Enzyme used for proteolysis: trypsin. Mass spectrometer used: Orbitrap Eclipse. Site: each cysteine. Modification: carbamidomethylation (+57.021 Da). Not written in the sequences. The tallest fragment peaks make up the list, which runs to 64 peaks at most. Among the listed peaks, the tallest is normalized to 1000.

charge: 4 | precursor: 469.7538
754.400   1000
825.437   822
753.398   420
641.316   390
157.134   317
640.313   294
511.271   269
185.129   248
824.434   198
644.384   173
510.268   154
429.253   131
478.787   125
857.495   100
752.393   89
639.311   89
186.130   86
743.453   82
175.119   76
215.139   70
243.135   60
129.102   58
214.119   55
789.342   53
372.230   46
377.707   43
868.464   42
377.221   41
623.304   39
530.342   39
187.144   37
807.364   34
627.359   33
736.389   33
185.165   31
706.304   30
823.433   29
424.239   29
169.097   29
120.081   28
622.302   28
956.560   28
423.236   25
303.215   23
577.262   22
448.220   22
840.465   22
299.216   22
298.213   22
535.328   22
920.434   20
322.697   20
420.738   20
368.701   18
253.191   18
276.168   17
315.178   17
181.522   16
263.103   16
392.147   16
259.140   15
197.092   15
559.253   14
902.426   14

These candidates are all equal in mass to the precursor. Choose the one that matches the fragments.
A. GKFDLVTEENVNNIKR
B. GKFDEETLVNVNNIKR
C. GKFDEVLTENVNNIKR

Answer: B
Totals of matched b and y ions: 10 for A, 16 for B and 11 for C.

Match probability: 0.99
Labelled peaks: 120.081: immonium F | 169.097: b2-NH3 | 175.119: y1 | 303.215: y2 | 322.697: y5 2+ | 372.230: y6 2+ | 420.738: y7-NH3 2+ | 429.253: y7 2+ | 448.220: b4 | 478.787: y8 2+ | 530.342: y4 | 535.328: y9 2+ | 559.253: b5-H2O | 577.262: b5 | 627.359: y5-NH3 | 644.384: y5 | 706.304: b6 | 743.453: y6 | 789.342: b7-H2O | 840.465: y7-NH3 | 857.495: y7 | 902.426: b8-H2O | 920.434: b8 | 956.560: y8
Looks chimeric with: IALESFTR, charge 2, m/z 468.76; its peaks: 185.129: b2 | 276.168: y2 | 298.213: b3 | 423.236: y3 | 510.268: y4 | 639.311: y5 | 752.393: y6 | 823.433: y7